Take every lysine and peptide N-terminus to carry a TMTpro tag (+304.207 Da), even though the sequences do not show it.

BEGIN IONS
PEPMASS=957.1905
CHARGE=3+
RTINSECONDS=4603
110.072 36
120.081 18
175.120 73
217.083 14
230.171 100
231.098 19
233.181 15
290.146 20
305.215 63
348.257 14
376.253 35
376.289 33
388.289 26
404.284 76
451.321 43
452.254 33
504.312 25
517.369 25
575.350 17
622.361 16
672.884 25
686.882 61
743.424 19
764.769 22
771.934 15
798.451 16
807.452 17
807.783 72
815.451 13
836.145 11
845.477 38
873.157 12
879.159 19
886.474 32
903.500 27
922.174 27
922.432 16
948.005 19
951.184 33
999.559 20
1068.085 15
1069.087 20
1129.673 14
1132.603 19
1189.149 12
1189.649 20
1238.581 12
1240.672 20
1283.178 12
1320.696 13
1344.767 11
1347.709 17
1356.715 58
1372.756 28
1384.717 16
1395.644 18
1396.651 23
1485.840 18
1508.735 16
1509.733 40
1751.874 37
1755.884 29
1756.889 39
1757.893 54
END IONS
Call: AGAAGRDLLNELGSTKEELTES (very likely, 90%)
Modifications: only the fixed ones; Calculated monoisotopic mass: 2868.5326 Da; Precursor mass error: +6.0 ppm; Bond coverage: 10 of 21; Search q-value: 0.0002; From protein: WD repeat-containing protein 11 (Wdr11, Q8K1X1); Protein's organism: Mus musculus; Neutral mass: 2868.550 Da; Order not fixed by the main ion series: G2-A3, G5-D7, T15-S22
Peak labels:
y8: 1240.672
y10: 1384.717
b1: 376.253
b3: 504.312
b4: 575.350
b7: 903.500
b7++: 452.254
b9: 1129.673
b10++: 622.361
b11: 1372.756
b11++: 686.882
b12: 1485.840
b12++: 743.424
b13++: 771.934
b14++: 815.451
y2-H2O: 217.083
b7-NH3: 886.474
b8-NH3: 999.559
a1: 348.257
a11: 1344.767
parent-H2O+++: 951.184
cleaved tag: 305.215

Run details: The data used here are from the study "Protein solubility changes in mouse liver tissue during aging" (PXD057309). Source species: Mus musculus. Recorded for this sample: run type: fraction series; material: liver; fraction: 40. Proteins were cut into peptides with trypsin. Instrument and fragmentation method: Orbitrap Exploris 480, HCD.